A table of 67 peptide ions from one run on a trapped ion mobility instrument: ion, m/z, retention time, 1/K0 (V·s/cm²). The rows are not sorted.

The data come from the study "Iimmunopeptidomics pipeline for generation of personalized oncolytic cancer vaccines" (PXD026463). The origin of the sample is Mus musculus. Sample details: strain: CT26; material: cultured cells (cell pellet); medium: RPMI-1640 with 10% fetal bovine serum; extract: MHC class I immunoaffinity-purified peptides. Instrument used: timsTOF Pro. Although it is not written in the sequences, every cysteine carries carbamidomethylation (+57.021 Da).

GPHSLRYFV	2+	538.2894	17.0	0.894
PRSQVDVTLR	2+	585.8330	10.0	0.943
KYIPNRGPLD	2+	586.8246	12.2	0.920
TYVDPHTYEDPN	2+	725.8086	15.2	1.015
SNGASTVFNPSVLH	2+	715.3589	20.0	1.013
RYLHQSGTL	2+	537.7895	9.8	0.901
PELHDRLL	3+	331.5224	16.9	0.725
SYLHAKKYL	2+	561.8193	10.7	0.932
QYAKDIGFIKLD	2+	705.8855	20.7	1.042
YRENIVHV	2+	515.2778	10.2	0.890
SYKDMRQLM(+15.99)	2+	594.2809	11.0	0.925
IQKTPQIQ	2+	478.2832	10.7	0.860
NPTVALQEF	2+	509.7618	16.6	0.844
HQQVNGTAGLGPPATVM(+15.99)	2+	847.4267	15.7	1.103
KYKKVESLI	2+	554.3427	11.1	0.935
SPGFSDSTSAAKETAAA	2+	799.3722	13.6	1.065
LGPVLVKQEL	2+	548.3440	20.0	0.897
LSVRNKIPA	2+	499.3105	10.7	0.884
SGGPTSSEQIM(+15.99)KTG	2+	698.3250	9.9	0.968
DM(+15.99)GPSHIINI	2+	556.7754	20.4	0.884
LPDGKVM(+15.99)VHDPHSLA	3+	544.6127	13.4	0.859
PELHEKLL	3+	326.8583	16.7	0.724
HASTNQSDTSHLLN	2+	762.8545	10.4	1.038
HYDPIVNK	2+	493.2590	10.0	0.882
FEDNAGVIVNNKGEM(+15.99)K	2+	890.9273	13.0	1.164
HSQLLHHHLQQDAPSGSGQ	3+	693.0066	9.5	0.910
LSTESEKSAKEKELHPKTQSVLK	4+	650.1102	9.9	0.942
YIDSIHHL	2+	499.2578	16.5	0.886
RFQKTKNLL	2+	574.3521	9.2	0.933
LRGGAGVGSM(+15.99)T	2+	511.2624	8.2	0.837
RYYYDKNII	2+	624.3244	15.4	0.959
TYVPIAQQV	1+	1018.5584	20.9	0.842
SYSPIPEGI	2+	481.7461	23.3	0.817
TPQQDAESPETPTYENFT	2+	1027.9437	20.6	1.184
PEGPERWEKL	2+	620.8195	14.5	0.955
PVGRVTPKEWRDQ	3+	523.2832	11.8	0.860
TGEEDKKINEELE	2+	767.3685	12.1	1.040
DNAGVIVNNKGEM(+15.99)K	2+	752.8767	10.0	1.064
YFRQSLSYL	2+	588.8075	20.1	0.926
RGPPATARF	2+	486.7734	9.8	0.844
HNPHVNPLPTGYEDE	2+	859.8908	15.1	1.087
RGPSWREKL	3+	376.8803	10.3	0.713
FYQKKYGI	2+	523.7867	13.5	0.927
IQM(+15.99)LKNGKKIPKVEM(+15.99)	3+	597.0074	9.9	0.888
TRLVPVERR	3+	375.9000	9.0	0.743
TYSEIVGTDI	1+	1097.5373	22.5	1.033
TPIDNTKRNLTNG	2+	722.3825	11.0	1.025
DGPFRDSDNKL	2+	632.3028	13.5	0.942
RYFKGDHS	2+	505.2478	9.1	0.849
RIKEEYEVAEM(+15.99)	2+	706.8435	11.6	1.008
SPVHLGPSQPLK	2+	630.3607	13.0	0.976
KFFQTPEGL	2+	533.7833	20.6	0.877
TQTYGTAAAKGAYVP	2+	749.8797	15.1	1.038
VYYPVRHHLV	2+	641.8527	12.2	0.985
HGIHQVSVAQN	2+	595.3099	9.2	0.919
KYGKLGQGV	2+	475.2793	8.7	0.853
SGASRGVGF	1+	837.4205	11.0	1.086
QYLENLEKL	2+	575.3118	21.0	0.914
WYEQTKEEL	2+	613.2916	15.9	0.930
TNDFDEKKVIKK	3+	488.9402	9.0	0.770
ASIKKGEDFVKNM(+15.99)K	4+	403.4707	9.2	0.777
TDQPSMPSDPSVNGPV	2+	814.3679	20.1	1.049
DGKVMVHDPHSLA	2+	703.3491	14.7	1.015
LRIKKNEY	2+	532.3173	10.4	0.909
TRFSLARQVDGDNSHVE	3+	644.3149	13.3	0.920
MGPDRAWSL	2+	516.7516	19.8	0.856
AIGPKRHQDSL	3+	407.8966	1.2	0.719